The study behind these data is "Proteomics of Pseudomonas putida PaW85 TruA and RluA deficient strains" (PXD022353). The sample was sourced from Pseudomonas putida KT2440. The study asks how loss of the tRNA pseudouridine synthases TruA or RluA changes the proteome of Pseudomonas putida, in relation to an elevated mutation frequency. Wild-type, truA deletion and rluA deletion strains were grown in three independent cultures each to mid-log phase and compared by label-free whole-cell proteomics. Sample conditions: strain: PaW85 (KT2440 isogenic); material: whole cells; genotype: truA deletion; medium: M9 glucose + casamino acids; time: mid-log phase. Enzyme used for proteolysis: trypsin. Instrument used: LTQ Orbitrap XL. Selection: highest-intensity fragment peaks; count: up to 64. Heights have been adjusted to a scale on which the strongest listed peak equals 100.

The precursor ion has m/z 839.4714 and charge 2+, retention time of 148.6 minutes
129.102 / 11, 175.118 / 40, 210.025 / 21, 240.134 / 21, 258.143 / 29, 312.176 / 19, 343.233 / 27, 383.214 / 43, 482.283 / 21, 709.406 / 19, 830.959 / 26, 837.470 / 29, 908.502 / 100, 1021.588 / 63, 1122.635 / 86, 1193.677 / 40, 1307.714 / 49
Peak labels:
y1	175.118
b3-H2O	240.134
b3	258.143
y2	312.176
y3	383.214
y4	482.283
y6	709.406
precursor-NH3^2+	830.959
y7	837.470
y8	908.502
y9	1021.588
y10	1122.635
y11	1193.677
y12	1307.714
Possible peptides:
1. ISGLNATLAQNIVAHR (99%)
Modified residues: none
Precursor mass error: -2.4 ppm
Share of listed intensity explained: 91%
Bond coverage: 12 of 15
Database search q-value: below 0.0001
From protein: Transcriptional accessory protein (yhgF, Q88R88)
Residues the ladder does not order: I1-G3, N11-I12